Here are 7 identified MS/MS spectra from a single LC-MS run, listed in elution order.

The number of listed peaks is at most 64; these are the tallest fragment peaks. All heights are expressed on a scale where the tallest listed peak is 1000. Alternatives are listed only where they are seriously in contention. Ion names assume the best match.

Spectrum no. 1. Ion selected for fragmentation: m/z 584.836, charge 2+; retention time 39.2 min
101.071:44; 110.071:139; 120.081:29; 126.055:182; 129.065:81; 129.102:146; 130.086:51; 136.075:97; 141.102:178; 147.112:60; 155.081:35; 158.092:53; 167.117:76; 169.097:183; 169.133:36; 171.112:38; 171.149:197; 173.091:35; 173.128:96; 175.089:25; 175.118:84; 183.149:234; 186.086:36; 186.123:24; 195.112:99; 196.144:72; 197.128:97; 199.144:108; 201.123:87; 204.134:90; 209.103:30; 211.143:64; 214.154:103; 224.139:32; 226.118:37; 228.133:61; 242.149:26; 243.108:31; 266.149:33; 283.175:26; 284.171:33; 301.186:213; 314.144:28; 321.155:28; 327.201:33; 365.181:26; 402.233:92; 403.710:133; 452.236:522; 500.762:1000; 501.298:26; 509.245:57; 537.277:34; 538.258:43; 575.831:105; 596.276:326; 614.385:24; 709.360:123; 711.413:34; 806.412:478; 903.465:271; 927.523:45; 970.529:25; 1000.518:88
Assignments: y1 +K = 147.112, y2 +G = 204.134, y3 +P = 301.186, y4 +T = 402.233, y5 +V = 501.298, y6 +I = 614.385, y9 +ANQ = 927.523, b2 +QI = 242.149, y1-H2O = 129.102, y1-NH3 = 130.086, y2-H2O = 186.123, y3-H2O = 283.175, b2-H2O = 224.139, b5-H2O = 537.277, b5-NH3 = 538.258, a1 = 101.071, a2 = 214.154, prec-H2O++ = 575.831
Top hit: QIANQIVTPGK (highly likely)
Monoisotopic mass: 1167.6612 Da | Bonds covered: 7 of 10

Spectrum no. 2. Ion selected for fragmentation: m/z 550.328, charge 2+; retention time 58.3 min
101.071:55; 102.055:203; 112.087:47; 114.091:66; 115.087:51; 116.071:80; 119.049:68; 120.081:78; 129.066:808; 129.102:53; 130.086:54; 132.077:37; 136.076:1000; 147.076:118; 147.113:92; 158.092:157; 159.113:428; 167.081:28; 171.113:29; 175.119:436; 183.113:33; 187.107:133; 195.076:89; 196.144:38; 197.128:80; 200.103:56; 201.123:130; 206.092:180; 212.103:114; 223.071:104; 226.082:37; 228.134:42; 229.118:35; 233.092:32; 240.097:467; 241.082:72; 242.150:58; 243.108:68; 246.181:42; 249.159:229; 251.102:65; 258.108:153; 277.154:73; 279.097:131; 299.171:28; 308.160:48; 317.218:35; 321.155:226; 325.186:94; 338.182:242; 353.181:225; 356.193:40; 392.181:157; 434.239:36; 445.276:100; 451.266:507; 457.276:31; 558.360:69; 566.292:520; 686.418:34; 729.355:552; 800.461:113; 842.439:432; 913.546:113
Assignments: y1 +K = 147.113, y2 +V = 246.181, y3 +A = 317.218, y5 +GA = 445.276, y6 +L = 558.360, y7 +Q = 686.418, y8 +N = 800.461, y9 +I = 913.546, y9++ = 457.276, b2 +SV = 187.107, y1-H2O = 129.102, y1-NH3 = 130.086, a2 = 159.113, Q immonium = 101.071
Top hit: SVINQLGAAVK (highly likely)
Monoisotopic mass: 1098.6397 Da | Bonds covered: 8 of 10

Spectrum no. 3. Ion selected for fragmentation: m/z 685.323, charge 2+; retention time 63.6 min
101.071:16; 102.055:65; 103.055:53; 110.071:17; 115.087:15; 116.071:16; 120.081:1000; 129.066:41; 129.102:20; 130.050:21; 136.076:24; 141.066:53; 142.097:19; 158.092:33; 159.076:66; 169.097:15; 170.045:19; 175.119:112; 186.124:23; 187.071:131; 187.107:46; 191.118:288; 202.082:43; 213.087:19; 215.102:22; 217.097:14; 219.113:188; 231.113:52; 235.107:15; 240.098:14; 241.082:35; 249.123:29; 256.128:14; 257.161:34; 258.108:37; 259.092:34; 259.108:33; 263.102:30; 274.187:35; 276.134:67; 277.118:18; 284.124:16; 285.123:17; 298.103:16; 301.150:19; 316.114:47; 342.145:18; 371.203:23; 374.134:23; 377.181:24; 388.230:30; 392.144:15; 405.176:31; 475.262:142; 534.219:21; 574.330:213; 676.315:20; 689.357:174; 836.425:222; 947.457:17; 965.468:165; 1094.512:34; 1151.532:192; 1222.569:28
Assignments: y1 +R = 175.119, y2 +V = 274.187, y3 +N = 388.230, y4 +S = 475.262, y5 +V = 574.330, y6 +D = 689.357, y7 +F = 836.425, y8 +E = 965.468, y9 +E = 1094.512, y10 +G = 1151.532, y11 +A = 1222.569, b2 +FA = 219.113, b3 +G = 276.134, b4 +E = 405.176, b5 +E = 534.219, y1-NH3 = 158.092, y2-NH3 = 257.161, y3-NH3 = 371.203, y8-H2O = 947.457, a2 = 191.118, a4 = 377.181, prec-H2O++ = 676.315, AG-CO internal = 101.071, AG internal = 129.066, GE-CO internal = 159.076, VS-H2O internal = 169.097, GE internal = 187.071, VS internal = 187.107, SN internal = 202.082, DV internal = 215.102, FD-CO internal = 235.107, AGE-H2O internal = 240.098, EE-H2O internal = 241.082, EF-CO internal = 249.123, AGE internal = 258.108, EE internal = 259.092, EF-H2O internal = 259.108, FD internal = 263.102, EF internal = 277.118, GEE-H2O internal = 298.103, VSN internal = 301.150, GEE internal = 316.114, EFD-H2O internal = 374.134, EFD internal = 392.144, E immonium = 102.055, F immonium = 120.081
Top hit: FAGEEFDVSNVR (almost certain)
Monoisotopic mass: 1368.6310 Da | Bonds covered: 11 of 11

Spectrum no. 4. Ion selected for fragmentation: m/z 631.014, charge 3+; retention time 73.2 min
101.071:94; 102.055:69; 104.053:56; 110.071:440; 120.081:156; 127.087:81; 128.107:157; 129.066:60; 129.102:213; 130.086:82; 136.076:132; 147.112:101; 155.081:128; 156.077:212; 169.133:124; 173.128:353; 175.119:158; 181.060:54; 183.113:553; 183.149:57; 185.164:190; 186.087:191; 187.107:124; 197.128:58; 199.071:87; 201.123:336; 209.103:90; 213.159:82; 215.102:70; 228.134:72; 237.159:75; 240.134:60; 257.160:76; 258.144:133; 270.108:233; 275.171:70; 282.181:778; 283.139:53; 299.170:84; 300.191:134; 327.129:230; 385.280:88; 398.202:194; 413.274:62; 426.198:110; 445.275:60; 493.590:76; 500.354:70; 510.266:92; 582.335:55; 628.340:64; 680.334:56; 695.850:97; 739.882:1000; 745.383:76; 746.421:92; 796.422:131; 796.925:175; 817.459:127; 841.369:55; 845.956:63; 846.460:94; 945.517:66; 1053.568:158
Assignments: y1 +K = 147.112, y2 +Q = 275.171, y4 +AV = 445.275, y5 +H = 582.335, y10 = 1053.568, y15++ = 739.882, y16++ +I = 796.422, y17++ +V = 845.956, b2 +VT = 201.123, b3 +V = 300.191, b4 +I = 413.274, y1-H2O = 129.102, y1-NH3 = 130.086, y2-H2O = 257.160, y2-NH3 = 258.144, b2-H2O = 183.113, b3-H2O = 282.181, a2 = 173.128, a4 = 385.280, PG-CO internal = 127.087, GA internal = 129.066, PG internal = 155.081, VI-CO internal = 185.164, HA internal = 209.103, VI internal = 213.159, VQ internal = 228.134, PGD internal = 270.108, AVQ internal = 299.170, PGDG internal = 327.129, PGDGV internal = 426.198, Q immonium = 101.071, E immonium = 102.055, H immonium = 110.071, y16++ isotope = 796.925, y17++ isotope = 846.460
Top hit: VTVIPGDGVGAELTHAVQK (highly likely)
Monoisotopic mass: 1890.0211 Da | Bonds covered: 8 of 18

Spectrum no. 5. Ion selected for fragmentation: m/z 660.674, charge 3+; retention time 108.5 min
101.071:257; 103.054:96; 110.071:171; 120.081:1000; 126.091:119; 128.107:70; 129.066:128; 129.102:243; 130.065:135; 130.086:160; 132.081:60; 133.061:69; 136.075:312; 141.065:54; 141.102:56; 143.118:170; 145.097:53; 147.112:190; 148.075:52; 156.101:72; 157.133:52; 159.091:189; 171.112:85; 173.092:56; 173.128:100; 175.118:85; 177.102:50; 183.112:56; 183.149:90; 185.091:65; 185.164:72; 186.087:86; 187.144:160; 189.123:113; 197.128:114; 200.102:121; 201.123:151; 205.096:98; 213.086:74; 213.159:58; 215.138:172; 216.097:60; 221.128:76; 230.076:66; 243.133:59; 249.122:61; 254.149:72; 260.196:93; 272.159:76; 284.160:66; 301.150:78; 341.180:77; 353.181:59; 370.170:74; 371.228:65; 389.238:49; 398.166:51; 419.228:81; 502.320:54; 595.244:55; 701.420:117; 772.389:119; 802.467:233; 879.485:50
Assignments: y1 +K = 147.112, y2 +L = 260.196, y3 +E = 389.238, y4 +L = 502.320, y6 +AQ = 701.420, y7 +T = 802.467, b2 +FG = 205.096, b4 +LT = 419.228, y1-H2O = 129.102, y1-NH3 = 130.086, y3-H2O = 371.228, y15-H2O++ = 772.389, a2 = 177.102, GGA internal = 186.087, DGG internal = 230.076, GLT-H2O internal = 254.149, GLT internal = 272.159, TAQ internal = 301.150, PDGGA internal = 398.166, Q immonium = 101.071, F immonium = 120.081
Top hit: FGLTPDGGANTFTAQLELK (highly likely)
Monoisotopic mass: 1979.0000 Da | Bonds covered: 8 of 18

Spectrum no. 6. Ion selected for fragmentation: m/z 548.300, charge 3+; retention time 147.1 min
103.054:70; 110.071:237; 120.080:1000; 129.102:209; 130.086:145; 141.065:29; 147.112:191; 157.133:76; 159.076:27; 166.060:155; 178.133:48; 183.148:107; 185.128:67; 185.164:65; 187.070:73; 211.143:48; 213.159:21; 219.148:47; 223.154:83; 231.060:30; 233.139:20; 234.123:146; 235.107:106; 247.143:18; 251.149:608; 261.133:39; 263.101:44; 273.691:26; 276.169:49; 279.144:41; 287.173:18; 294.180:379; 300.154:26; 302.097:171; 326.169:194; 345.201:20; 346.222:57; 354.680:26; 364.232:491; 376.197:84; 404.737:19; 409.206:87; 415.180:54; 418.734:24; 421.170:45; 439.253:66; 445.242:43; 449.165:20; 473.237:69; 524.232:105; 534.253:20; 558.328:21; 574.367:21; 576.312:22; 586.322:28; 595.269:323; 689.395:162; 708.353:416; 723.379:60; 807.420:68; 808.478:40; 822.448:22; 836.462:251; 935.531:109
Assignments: y1 +K = 147.112, y2 +F = 294.180, y3 +D = 409.206, y4 +D = 524.232, y5 +A = 595.269, y6 +I = 708.353, y6++ = 354.680, y7 +V = 807.420, b2 +IH = 251.149, b3 +L = 364.232, b5 +PI = 574.367, b6 +D = 689.395, b6++ = 345.201, b7 +F = 836.462, b7++ = 418.734, b8 +V = 935.531, y1-H2O = 129.102, y1-NH3 = 130.086, y2-H2O = 276.169, b2-H2O = 233.139, b3-H2O = 346.222, a2 = 223.154, IA-CO internal = 157.133, AD-CO internal = 159.076, LP-CO internal = 183.148, IA internal = 185.128, VI-CO internal = 185.164, AD internal = 187.070, LP internal = 211.143, VI internal = 213.159, FV-CO internal = 219.148, DD internal = 231.060, DF-CO internal = 235.107, FV internal = 247.143, DF internal = 263.101, IAD internal = 300.154, ADD internal = 302.097, PID internal = 326.169, IADD internal = 415.180, LPID internal = 439.253, ADDF internal = 449.165, PIDF internal = 473.237, H immonium = 110.071, F immonium = 120.080
Top hit: IHLPIDFVIADDFK (almost certain)
Monoisotopic mass: 1641.8766 Da | Bonds covered: 11 of 13

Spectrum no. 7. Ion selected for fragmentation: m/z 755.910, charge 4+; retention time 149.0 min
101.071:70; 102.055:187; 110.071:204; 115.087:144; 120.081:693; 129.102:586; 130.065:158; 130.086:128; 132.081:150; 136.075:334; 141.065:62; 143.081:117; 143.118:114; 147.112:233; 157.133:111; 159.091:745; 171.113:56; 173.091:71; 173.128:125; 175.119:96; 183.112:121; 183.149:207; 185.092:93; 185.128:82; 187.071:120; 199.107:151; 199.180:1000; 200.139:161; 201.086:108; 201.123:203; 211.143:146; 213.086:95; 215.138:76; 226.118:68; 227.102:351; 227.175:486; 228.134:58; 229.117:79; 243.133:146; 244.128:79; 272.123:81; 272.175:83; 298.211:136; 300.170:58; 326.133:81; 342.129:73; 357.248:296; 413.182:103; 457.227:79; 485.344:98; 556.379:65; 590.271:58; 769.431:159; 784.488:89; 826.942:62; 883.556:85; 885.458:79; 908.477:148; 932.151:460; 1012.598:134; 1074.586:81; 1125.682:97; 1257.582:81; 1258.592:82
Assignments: y1 +K = 147.112, y3 +PI = 357.248, y4 +K = 485.344, y5 +A = 556.379, y7 +DI = 784.488, y8 +V = 883.556, y9 +E = 1012.598, y10 +L = 1125.682, y13++ +PEW = 769.431, y14++ +D = 826.942, y24+++ = 908.477, y25+++ +A = 932.151, b2 +LL = 227.175, b3 +A = 298.211, y1-H2O = 129.102, y1-NH3 = 130.086, a2 = 199.180, AA-CO internal = 115.087, AA internal = 143.081, LA-CO internal = 157.133, AE-CO internal = 173.091, SI-CO internal = 173.128, SI-H2O internal = 183.112, PI-CO internal = 183.149, DP-CO internal = 185.092, LA internal = 185.128, AD internal = 187.071, PE-CO internal = 199.107, AK internal = 200.139, AE internal = 201.086, SI internal = 201.123, PI internal = 211.143, DP internal = 213.086, LE-CO internal = 215.138, PE internal = 227.102, ID internal = 229.117, LE internal = 243.133, DK internal = 244.128, AAE internal = 272.123, WL-CO internal = 272.175, WL internal = 300.170, DPE internal = 342.129, PEW internal = 413.182, LEVD internal = 457.227, E immonium = 102.055, W immonium = 159.091
Top hit: LLAAEADKLENSIDPEWLEVDIAKPIK (highly likely)
Monoisotopic mass: 3019.6118 Da | Bonds covered: 12 of 26

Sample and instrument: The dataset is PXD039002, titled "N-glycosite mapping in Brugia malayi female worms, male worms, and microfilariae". The sample was obtained from Brugia malayi. The study maps N-linked glycosylation sites across the proteome of the filarial parasite Brugia malayi at three host stages: adult female worms, adult male worms and microfilariae. Tryptic peptides were deglycosylated with PNGase F in 18O water, either without enrichment (total) or after Fbs1-GYR enrichment of N-glycopeptides. Each stage sample was a pooled lysate analysed in technical triplicate. Sample conditions: material: microfilariae; time: microfilariae; treatment: PNGase F deglycosylation in 18O water; extract: total tryptic peptides (no enrichment). Cleaved with trypsin. Instrument: Q Exactive; fragmentation: HCD.